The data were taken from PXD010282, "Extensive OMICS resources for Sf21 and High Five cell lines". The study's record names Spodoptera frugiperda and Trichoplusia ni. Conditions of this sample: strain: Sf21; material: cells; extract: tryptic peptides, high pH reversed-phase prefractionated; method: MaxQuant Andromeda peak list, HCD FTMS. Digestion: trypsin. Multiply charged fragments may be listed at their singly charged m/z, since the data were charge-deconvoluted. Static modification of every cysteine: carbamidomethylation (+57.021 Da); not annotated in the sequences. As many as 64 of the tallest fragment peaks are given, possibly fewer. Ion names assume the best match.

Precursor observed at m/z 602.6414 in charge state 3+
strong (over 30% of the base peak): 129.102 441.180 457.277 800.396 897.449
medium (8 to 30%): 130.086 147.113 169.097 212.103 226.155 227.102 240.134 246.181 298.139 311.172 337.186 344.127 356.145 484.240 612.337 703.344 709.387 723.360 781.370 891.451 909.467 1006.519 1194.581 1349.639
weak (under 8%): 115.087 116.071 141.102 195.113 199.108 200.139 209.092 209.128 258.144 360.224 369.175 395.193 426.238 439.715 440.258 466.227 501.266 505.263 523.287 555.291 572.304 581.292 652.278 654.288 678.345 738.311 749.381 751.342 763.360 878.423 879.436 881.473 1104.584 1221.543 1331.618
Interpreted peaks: y1-H2O+ 129.102, y1-NH3+ 130.086, y1+ 147.113, b3-H2O++ 169.097, int. PP 195.113, int. PE-CO 199.108, int. PE-H2O 209.092, b2-NH3+ 209.128, int. PN 212.103, b2+ 226.155, int. PE 227.102, int. EK-H2O 240.134, y2+ 246.181, int. EK 258.144, int. PAE 298.139, int. PNV 311.172, b3-H2O+ 337.186, int. PMD 344.127, int. PEE 356.145, y3+ 360.224, int. PAEP 395.193, int. PPMD 441.180, y4+ 457.277, b4-H2O+ 466.227, b4+ 484.240, y5+ 572.304, int. PEEKP 581.292, b5+ 612.337, int. PPMDPN 652.278, int. PMDPNV 654.288, y6+ 703.344, b6+ 709.387, y7+ 800.396, y8-H2O+ 879.436, a8+ 881.473, b8-H2O+ 891.451, y8+ 897.449, b8+ 909.467, b9+ 1006.519, y11+ 1194.581, b12-H2O+ 1331.618, b12+ 1349.639
Interpretation: KPEEKPAEPPMDPNVK
Confidence in the match: 99%
Other contenders: none in contention
Elemental formula: C79H128N20O26S; Theoretical neutral mass: 1804.9029 Da; Mass error: -0.3 ppm; Backbone bonds with an ion: 12 of 15; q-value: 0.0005; Organism: Spodoptera frugiperda; Order taken from the database: K1-P2, A7-E8